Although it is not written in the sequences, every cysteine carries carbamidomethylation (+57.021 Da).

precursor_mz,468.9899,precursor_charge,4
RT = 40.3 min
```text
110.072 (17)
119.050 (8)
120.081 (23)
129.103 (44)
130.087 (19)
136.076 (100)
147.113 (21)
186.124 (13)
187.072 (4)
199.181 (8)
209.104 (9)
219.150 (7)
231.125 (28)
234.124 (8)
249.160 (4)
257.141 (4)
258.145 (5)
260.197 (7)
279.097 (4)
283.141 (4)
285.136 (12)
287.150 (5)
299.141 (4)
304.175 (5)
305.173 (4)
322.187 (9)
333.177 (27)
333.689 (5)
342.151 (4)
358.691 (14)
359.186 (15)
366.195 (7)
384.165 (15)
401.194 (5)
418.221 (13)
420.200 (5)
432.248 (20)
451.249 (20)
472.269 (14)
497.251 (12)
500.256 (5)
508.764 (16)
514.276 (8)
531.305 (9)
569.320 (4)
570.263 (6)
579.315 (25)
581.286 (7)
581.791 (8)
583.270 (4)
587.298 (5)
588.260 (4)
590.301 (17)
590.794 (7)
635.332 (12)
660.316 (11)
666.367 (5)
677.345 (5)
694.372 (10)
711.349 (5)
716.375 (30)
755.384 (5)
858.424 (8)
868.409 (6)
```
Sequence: NFRLYYDGKHFVGEK (99%)
Mods: none
Molecular formula: C88H125N23O23
Monoisotopic mass: 1871.9319 Da
Bonds covered: 10 of 14
Source protein: N-chimaerin (CHN1, P15882)
Precursor neutral mass: 1871.930 Da
Ion assignments: immonium H = 110.072; immonium F = 120.081; y1-18 = 129.103; y1-17 = 130.087; immonium Y = 136.076; y1 = 147.113; internal GK = 186.124; internal GE = 187.072; a2 = 234.124; internal HF-28 = 257.141; y2-18 = 258.145; internal YD = 279.097; internal HF = 285.136; y3 = 333.177; y6(2+) = 358.691; b3-17 = 401.194; b3 = 418.221; y4 = 432.248; y8(2+) = 451.249; y9(2+) = 508.764; b4-17 = 514.276; b4 = 531.305; y5 = 579.315; y10-18(2+) = 581.286; y10-18(2+) M+1 = 581.791; y10(2+) = 590.301; b5-17 = 677.345; b5 = 694.372; y6 = 716.375

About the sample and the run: This sample is of Homo sapiens origin. The proteins had been digested by trypsin. Precursors were fragmented using HCD.